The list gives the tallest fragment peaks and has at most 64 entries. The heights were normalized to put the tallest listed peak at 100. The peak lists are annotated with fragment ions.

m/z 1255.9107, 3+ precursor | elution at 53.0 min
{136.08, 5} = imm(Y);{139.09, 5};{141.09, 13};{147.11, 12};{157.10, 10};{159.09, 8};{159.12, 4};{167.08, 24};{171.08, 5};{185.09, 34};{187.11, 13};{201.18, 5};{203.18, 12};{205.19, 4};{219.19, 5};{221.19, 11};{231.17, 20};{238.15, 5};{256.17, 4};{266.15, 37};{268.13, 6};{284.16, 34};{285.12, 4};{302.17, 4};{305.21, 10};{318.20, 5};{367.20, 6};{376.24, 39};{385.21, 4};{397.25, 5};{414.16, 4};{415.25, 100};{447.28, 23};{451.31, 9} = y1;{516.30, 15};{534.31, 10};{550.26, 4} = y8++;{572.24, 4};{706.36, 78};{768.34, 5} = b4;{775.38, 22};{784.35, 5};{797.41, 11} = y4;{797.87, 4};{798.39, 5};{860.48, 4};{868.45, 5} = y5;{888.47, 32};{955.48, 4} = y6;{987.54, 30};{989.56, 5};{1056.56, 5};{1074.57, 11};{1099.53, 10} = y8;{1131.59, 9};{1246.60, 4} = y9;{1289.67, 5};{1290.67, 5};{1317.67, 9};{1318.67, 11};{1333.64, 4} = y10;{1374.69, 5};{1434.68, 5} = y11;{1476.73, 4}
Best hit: [+304.2054]-STC[+57.0215]N[+0.9840]GDSGGPLNLN[+0.9840]GM[+15.9949]TYGITSFGSSAGC[+57.0215]EK[+304.2054]
Estimated confidence: 55%
Other possibilities: [+304.2054]-STC[+57.0215]N[+0.9840]GDSGGPLNLNGM[+15.9949]TYGITSFGSSAGC[+57.0215]EK[+304.2054] picked at isotope +1 (20%); [+304.2054]-STC[+57.0215]N[+0.9840]GDSGGPLN[+0.9840]LNGM[+15.9949]TYGITSFGSSAGC[+57.0215]EK[+304.2054] (10%); other (15%)
Observed mass: 3764.710 Da

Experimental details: The sample was obtained from Penaeus vannamei. Experimental condition: material: hepatopancreas; treatment: white spot syndrome virus infection; time: 12 h post infection. The peptides result from digestion with trypsin. The instrument was Q Exactive HF.